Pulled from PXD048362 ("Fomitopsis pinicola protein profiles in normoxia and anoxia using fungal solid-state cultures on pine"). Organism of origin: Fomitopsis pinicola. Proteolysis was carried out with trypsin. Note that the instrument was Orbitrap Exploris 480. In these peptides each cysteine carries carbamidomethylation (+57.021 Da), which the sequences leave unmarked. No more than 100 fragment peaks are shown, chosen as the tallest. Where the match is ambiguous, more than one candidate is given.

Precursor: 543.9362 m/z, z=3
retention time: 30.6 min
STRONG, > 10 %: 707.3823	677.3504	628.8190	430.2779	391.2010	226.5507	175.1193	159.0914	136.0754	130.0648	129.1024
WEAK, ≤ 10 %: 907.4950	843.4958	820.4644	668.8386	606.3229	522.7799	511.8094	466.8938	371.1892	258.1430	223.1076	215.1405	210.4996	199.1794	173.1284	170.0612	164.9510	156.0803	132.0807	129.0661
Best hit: WSSYAQSLTSKPM[Oxidation]K - 90%
Calculated monoisotopic mass: 1628.7868 Da
Matched intensity: 38%
Protein match: 5-methyltetrahydropteroyltriglutamate--homocysteine S-methyltransferase (FOMPIDRAFT_1022298, S8EFF6)
Location: 546-559
Neutral mass: 1628.787 Da
Matched peaks: y1-H2O at 129.10; imm(Y) at 136.08; imm(W) at 159.09; y3 at 391.20; y5 at 606.32; b12²⁺ at 668.84; y6 at 707.38; y7 at 820.46; y8-CH4SO at 843.50; y8 at 907.50